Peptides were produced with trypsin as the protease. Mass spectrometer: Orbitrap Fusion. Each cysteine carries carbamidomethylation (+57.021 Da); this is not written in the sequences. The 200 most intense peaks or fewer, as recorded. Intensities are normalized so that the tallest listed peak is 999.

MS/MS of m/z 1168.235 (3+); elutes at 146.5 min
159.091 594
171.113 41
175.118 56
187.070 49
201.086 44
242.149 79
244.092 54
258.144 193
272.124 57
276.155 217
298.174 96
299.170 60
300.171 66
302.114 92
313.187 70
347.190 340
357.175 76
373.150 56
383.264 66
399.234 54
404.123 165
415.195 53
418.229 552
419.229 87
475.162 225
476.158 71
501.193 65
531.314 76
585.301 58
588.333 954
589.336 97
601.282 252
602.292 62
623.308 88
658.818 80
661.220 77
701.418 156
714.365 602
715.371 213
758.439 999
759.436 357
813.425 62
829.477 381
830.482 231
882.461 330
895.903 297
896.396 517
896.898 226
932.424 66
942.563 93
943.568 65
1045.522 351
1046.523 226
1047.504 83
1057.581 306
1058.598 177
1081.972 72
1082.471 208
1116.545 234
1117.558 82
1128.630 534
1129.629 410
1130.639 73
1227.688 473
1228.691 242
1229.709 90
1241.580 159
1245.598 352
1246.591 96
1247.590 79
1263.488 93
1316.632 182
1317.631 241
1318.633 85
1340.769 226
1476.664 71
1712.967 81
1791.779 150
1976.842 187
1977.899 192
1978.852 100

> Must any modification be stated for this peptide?
No modifications to list.

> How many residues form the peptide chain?
It has 34 residues.

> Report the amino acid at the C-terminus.
Lysine, written K.

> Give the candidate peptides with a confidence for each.
IPSISTDPAYAEACDQAADWLVADLAGIGIAAEK
Match probability: 0.98

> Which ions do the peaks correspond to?
276.155 (y2), 347.190 (y3), 418.229 (y4), 531.314 (y5), 588.333 (y6), 701.418 (y7), 758.439 (y8), 829.477 (y9), 942.563 (y10), 1057.581 (y11), 1128.630 (y12), 1227.688 (y13), 1340.769 (y14), 298.174 (b3), 714.365 (b7), 882.461 (b9), 1045.522 (b10), 1116.545 (b11), 1245.598 (b12), 1316.632 (b13), 1476.664 (b14), 1976.842 (b19), 258.144 (y2-H2O), 171.113 (VA internal), 187.070 (AD internal), 201.086 (AE internal), 242.149 (LAG internal), 244.092 (DQ internal), 272.124 (AEA internal), 299.170 (AGIG internal), 300.171 (WL internal), 302.114 (DW internal), 313.187 (GIAA internal), 357.175 (DLAG internal), 373.150 (ADW internal), 404.123 (CDQ internal), 415.195 (DWL internal), 475.162 (ACDQ internal), 601.282 (PSISTD internal), 159.091 (immonium W), 419.229 (y4 isotope), 589.336 (y6 isotope), 715.371 (b7 isotope), 759.436 (y8 isotope), 830.482 (y9 isotope), 943.568 (y10 isotope), 1046.523 (b10 isotope), 1129.629 (y12 isotope), 1130.639 (y12 2nd isotope), 1228.691 (y13 isotope), 1246.591 (b12 isotope), 1247.590 (b12 2nd isotope), 1317.631 (b13 isotope), 1318.633 (b13 2nd isotope)

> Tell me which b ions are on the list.
b3, b7, b9, b10, b11, b12, b13, b14 and b19.

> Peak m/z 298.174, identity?
The m/z 298.174 peak is b3, meaning the first 3 residues (IPS), charge 1+.

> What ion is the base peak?
The peak at m/z 758.439 belongs to y8, i.e. the last 8 residues (GIGIAAEK), charge 1+.

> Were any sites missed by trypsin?
Zero.